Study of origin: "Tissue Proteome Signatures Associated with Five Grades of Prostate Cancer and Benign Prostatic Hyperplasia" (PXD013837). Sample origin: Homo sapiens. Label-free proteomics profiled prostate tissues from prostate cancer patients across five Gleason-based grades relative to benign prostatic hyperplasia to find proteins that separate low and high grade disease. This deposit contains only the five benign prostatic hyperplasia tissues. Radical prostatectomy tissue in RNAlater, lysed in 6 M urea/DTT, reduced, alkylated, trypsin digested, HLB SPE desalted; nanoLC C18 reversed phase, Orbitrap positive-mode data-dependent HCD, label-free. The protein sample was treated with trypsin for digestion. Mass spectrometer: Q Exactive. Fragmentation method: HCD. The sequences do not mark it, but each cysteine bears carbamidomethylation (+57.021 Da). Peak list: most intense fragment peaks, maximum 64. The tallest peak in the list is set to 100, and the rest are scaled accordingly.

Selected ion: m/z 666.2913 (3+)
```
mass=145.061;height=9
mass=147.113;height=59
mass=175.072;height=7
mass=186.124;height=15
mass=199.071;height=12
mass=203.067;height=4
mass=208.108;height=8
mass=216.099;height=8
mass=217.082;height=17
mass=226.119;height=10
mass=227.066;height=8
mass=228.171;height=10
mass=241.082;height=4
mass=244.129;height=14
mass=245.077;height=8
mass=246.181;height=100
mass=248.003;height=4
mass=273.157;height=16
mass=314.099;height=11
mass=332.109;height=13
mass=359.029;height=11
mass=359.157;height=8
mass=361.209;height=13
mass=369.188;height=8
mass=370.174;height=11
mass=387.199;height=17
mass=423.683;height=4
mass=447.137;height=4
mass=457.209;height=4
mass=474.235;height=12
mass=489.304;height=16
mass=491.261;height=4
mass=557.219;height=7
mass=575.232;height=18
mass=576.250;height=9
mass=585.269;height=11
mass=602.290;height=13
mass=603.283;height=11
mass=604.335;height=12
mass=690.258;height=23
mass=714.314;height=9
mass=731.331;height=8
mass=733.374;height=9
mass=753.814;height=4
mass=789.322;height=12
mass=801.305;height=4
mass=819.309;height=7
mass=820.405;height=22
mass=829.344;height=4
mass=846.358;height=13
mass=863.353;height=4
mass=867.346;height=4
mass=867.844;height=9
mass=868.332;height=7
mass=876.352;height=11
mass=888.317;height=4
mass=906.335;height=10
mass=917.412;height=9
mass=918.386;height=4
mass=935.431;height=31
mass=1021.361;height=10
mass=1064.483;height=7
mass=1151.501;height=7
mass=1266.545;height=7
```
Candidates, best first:
1. SGKNSQEDSEDSEDKDVK	0.99
Modified residues: none | Formula: C77H125N23O39 | Calculated monoisotopic mass: 1995.8505 Da | Intensity explained: 77% | Cleavages seen: 16 of 17 | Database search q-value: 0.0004 | Measured neutral mass: 1995.852 Da | Order not shown by the fragments: S1-G2
Fragment annotation: b2 at 145.061, y1 at 147.113, int DS-CO at 175.072, int GK at 186.124, int SE-H2O at 199.071, int DS at 203.067, int SQ at 216.099, int SE at 217.082, int ED-H2O at 227.066, y2-H2O at 228.171, int DK at 244.129, int ED at 245.077, y2 at 246.181, b3 at 273.157, int EDS-H2O at 314.099, int EDS at 332.109, int DKD at 359.157, y3 at 361.209, b4-H2O at 369.188, b4-NH3 at 370.174, b4 at 387.199, b8 2+ at 423.683, int DSED at 447.137, b5-NH3 at 457.209, b5 at 474.235, y4 at 489.304, b6-NH3 at 585.269, b6 at 602.290, y5 at 604.335, b7-NH3 at 714.314, b7 at 731.331, y6 at 733.374, y13-NH3 2+ at 753.814, y7 at 820.405, b8 at 846.358, b16-H2O 2+ at 867.346, b16 2+ at 876.352, y8-H2O at 917.412, y16-NH3 2+ at 918.386, y8 at 935.431, y9 at 1064.483, y10 at 1151.501, y11 at 1266.545